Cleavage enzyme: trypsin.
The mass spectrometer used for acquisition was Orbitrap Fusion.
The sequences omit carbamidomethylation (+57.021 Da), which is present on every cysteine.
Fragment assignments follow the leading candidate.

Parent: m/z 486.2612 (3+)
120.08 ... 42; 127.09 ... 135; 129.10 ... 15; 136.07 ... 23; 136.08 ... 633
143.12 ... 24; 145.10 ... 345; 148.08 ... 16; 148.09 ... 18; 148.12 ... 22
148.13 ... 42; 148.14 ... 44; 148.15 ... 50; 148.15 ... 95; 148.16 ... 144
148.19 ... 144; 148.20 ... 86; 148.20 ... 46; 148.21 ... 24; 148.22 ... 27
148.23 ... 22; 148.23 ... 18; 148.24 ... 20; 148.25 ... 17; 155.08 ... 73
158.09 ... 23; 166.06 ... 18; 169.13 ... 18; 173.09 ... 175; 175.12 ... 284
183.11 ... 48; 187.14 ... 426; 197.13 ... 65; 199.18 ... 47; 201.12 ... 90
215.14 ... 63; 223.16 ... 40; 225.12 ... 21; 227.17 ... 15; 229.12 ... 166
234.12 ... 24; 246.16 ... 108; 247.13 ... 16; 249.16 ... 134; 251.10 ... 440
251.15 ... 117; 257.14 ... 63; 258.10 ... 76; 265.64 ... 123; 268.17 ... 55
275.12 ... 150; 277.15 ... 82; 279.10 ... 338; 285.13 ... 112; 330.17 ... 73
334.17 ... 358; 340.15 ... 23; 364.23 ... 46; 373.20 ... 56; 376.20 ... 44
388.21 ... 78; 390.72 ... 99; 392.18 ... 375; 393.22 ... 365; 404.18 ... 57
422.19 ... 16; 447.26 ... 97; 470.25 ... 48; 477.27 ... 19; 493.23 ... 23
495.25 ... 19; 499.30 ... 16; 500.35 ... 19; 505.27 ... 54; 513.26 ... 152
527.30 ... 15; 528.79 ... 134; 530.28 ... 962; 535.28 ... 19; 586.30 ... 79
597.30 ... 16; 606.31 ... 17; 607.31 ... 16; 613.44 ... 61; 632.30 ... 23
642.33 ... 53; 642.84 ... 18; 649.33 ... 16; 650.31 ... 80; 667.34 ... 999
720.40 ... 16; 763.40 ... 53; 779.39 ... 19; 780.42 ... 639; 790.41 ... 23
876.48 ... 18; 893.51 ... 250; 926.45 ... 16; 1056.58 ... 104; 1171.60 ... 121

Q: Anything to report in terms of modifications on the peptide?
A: No, none.

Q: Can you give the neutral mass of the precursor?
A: Multiplying (m/z − 1.00728) by 3 gives a neutral mass of 1455.762 Da.

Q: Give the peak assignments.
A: y1 = 175.12, y2 = 246.16, y3 = 393.22, y4 = 530.28, y4^2+ = 265.64, y5 = 667.34, y5^2+ = 334.17, y6 = 780.42, y6^2+ = 390.72, y7 = 893.51, y7^2+ = 447.26, y8 = 1056.58, y8^2+ = 528.79, y9 = 1171.60, y9^2+ = 586.30, y10^2+ = 642.84, b2 = 173.09, b10^2+ = 606.31, y1-17 = 158.09, y3-17 = 376.20, y4-17 = 513.26, y5-17 = 650.31, y6-17 = 763.40, y7-17 = 876.48, b2-18 = 155.08, b3-18 = 268.17, b10-18^2+ = 597.30, a2 = 145.10, int(TL-28) = 187.14, int(TL-18) = 197.13, int(LL-28) = 199.18, int(LD-28) = 201.12, int(TL) = 215.14, int(LH-28) = 223.16, int(LL) = 227.17, int(LD) = 229.12, int(HH-28) = 247.13, int(YL-28) = 249.16, int(DY-28) = 251.10, int(LH) = 251.15, int(HF-28) = 257.14, int(HH) = 275.12, int(YL) = 277.15, int(DY) = 279.10, int(HF) = 285.13, int(TLD) = 330.17, int(LLH) = 364.23, int(LHH) = 388.21, int(LDY) = 392.18, int(HHF) = 422.19, int(TLDY) = 493.23, int(LDYL) = 505.27, int(LHHF) = 535.28, Imm-F = 120.08, Imm-Y = 136.08

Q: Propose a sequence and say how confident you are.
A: ATLDYLLHHFAR - 0.99